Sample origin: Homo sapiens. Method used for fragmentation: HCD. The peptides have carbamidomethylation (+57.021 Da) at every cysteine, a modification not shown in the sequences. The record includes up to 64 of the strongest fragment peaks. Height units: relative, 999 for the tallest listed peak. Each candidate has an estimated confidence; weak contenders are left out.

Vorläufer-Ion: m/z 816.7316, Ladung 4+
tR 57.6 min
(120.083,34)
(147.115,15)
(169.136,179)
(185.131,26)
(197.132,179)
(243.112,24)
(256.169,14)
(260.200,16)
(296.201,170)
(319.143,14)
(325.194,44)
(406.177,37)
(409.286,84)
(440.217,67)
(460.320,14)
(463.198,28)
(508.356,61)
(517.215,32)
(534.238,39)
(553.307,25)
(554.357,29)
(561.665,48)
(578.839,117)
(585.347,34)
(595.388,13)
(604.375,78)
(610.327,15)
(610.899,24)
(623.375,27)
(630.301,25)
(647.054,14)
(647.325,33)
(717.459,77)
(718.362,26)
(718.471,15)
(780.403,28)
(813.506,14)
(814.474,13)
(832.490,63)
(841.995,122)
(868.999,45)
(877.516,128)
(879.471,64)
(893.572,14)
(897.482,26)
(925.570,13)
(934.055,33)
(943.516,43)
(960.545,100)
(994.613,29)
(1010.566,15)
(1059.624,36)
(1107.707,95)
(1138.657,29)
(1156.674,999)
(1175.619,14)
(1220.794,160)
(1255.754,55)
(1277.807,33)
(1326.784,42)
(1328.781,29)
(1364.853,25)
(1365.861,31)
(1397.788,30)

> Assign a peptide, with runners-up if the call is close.
PVVIVSAARTIIGSFNGALAAVPVQDLGSTVIK
Certainty: 99%

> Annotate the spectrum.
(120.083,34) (F immonium)
(147.115,15) (y(1))
(169.136,179) (a(2))
(185.131,26) (int AL)
(197.132,179) (b(2))
(243.112,24) (int NGA)
(256.169,14) (int ALA)
(260.200,16) (y(2))
(296.201,170) (b(3))
(319.143,14) (int FNG)
(325.194,44) (int PVQ)
(406.177,37) (int GSFN)
(409.286,84) (b(4))
(440.217,67) (int PVQD)
(460.320,14) (y(4))
(463.198,28) (n/a)
(508.356,61) (b(5))
(517.215,32) (n/a)
(534.238,39) (n/a)
(553.307,25) (int PVQDL)
(554.357,29) (b(11)++)
(561.665,48) (n/a)
(578.839,117) (y(11)++)
(585.347,34) (n/a)
(595.388,13) (b(6))
(604.375,78) (y(6))
(610.327,15) (int PVQDLG)
(610.899,24) (b(12)++)
(623.375,27) (n/a)
(630.301,25) (n/a)
(647.054,14) (n/a)
(647.325,33) (n/a)
(717.459,77) (y(7))
(718.362,26) (n/a)
(718.471,15) (n/a)
(780.403,28) (n/a)
(813.506,14) (n/a)
(814.474,13) (y(8)-H2O)
(832.490,63) (y(8))
(841.995,122) (b(17)++)
(868.999,45) (b(18)-NH3++)
(877.516,128) (b(18)++)
(879.471,64) (n/a)
(893.572,14) (b(9))
(897.482,26) (n/a)
(925.570,13) (n/a)
(934.055,33) (b(19)++)
(943.516,43) (y(9)-NH3)
(960.545,100) (y(9))
(994.613,29) (b(10))
(1010.566,15) (n/a)
(1059.624,36) (y(10))
(1107.707,95) (b(11))
(1138.657,29) (y(11)-H2O)
(1156.674,999) (y(11))
(1175.619,14) (n/a)
(1220.794,160) (b(12))
(1255.754,55) (y(12))
(1277.807,33) (b(13))
(1326.784,42) (y(13))
(1328.781,29) (n/a)
(1364.853,25) (b(14))
(1365.861,31) (b(14) 13C)
(1397.788,30) (n/a)

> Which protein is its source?
Acetyl-CoA acetyltransferase, cytosolic (ACAT2, Q9BWD1), residues 7 to 39.

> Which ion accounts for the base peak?
At m/z 1156.674: y(11), corresponding to the last 11 residues (PVQDLGSTVIK), charge 1+.